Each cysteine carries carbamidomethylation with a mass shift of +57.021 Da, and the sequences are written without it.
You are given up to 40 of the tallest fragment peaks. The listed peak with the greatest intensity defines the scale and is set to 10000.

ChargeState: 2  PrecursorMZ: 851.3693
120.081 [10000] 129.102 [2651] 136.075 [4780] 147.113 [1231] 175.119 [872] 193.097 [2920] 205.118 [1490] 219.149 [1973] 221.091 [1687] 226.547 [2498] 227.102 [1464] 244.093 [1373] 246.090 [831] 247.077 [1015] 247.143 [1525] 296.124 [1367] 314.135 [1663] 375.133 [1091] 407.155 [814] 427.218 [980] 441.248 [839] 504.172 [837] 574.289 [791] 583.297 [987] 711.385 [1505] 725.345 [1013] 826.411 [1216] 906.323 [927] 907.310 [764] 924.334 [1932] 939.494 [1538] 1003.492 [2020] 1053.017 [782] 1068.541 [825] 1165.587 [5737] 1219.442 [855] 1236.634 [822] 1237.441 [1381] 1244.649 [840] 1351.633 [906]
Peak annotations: 205.118: y2, 246.090: b2, 375.133: b3, 504.172: b4, 924.334: b8, 906.323: b8-18, 907.310: b8-17, 296.124: internal-SEP-18, 314.135: internal-SEP, 427.218: internal-PSEI, 574.289: internal-PSEIF, 120.081: imm F
Sequence: MNEEFGSEPSEIFVS
Confidence in the match: strong, 90%
Next best: none close
Formula: C74H108N16O28S
Mass error: +0.0 ppm
Bonds covered: 5 of 14
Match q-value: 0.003
Source protein: Purine nucleoside phosphorylase (Ferpe_0535, H9UAY0)
Position in protein: 165-179
Protein's organism: Fervidobacterium pennivorans
Measured neutral mass: 1700.724 Da
Order taken from the database: M1-N2, F5-E8, P9-F13, V14-S15

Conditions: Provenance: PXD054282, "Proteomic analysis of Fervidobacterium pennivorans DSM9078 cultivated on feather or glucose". This sample is of Fervidobacterium pennivorans DSM 9078 origin. Experimental condition: strain: DSM 9078; genome: CP003260. Proteolysis: trypsin. The data come from Orbitrap Exploris 480.